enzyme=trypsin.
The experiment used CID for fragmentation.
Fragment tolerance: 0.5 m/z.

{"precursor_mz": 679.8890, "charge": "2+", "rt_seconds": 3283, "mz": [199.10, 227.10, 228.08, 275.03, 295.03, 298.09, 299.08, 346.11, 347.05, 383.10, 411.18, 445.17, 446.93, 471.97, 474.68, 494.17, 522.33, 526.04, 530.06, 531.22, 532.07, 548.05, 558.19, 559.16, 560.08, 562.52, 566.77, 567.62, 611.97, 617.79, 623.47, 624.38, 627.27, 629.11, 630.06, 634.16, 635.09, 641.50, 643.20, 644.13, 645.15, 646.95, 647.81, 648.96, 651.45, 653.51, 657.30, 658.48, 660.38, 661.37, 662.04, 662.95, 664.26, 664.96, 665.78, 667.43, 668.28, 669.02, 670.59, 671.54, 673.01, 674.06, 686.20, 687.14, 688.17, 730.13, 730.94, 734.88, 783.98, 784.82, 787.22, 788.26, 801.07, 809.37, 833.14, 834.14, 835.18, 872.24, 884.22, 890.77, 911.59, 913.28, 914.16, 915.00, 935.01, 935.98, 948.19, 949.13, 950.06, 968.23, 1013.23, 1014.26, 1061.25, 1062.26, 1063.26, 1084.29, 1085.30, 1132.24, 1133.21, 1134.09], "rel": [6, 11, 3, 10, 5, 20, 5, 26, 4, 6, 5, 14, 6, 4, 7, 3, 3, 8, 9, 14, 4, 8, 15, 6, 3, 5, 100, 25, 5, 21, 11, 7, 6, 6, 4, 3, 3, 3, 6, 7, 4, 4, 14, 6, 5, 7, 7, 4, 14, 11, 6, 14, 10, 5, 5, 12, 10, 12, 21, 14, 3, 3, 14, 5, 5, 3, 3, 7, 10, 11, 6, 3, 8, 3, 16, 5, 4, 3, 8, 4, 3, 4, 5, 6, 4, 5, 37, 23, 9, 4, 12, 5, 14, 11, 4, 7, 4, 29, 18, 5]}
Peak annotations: 275.03 [y3 +GAK]; 346.11 [y4 +A]; 445.17 [y5 +V]; 558.19 [y6 +L]; 629.11 [y7 +A]; 686.20 [y8 +G]; 833.14 [y9 +M[+15.9949]]; 948.19 [y10 +D]; 1061.25 [y11 +L]; 531.22 [y11^2]; 1132.24 [y12 +A]; 566.77 [y12^2]; 623.47 [y13^2 +I]; 227.10 [b2 +LI]; 298.09 [b3 +A]; 411.18 [b4 +L]; 526.04 [b5 +D]; 673.01 [b6 +M[+15.9949]]; 730.13 [b7 +G]; 801.07 [b8 +A]; 914.16 [b9 +L]; 1013.23 [b10 +V]; 1084.29 [b11 +A]; 199.10 [a2]; 383.10 [a4]; 670.59 [p-H2O^2]; 559.16 [y6 M+1]; 687.14 [y8 M+1]; 834.14 [y9 M+1]; 949.13 [y10 M+1]; 1014.26 [b10 M+1]; 1062.26 [y11 M+1]; 1085.30 [b11 M+1]; 1133.21 [y12 M+1]
Likeliest peptide: LIALDM[+15.9949]GALVAGAK - near certain
Elemental formula: C60H107N15O18S; Theoretical neutral mass: 1357.7639 Da; Mass error: -0.4 ppm; Bonds covered: 11 of 13; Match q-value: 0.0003; Observed mass: 1357.763 Da; Residues whose order the peaks leave open: G12-K14